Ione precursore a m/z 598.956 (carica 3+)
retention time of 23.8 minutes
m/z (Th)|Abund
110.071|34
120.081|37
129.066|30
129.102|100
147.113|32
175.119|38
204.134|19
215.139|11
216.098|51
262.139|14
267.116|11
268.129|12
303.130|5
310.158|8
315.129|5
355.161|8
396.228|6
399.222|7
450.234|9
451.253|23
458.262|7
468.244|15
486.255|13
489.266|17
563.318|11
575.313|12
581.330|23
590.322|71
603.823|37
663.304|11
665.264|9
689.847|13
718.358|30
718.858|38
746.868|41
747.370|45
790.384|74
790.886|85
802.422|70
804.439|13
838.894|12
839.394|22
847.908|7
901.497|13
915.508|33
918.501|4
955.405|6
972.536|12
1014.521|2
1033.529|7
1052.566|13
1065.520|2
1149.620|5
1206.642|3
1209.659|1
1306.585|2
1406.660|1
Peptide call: TNSGGGDGPHISSK[Biotin]VR, probability 60%
Neutral mass: 1793.846 Da
Marked peaks: y14++ isotope (790.886) | y14++ (790.384) | y5 (802.422) | b2 (216.098) | y13++ isotope (747.370) | y13++ (746.868) | y12++ isotope (718.858) | y1 (175.119) | y9++ (603.823) | immonium H (110.071) | y6 (915.508) | y12++ (718.358) | y15-NH3++ isotope (839.394) | y11++ (689.847) | y7 (1052.566) | y8++ (575.313) | y15-NH3++ (838.894) | y6++ (458.262) | b3 (303.130) | y8 (1149.620) | y9 (1206.642)

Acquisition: The biological material was derived from Homo sapiens. TurboID streptavidin pull-down gel bands; reduction, alkylation, in-gel trypsin digestion. Protein cleavage by trypsin. Fragmentation: HCD.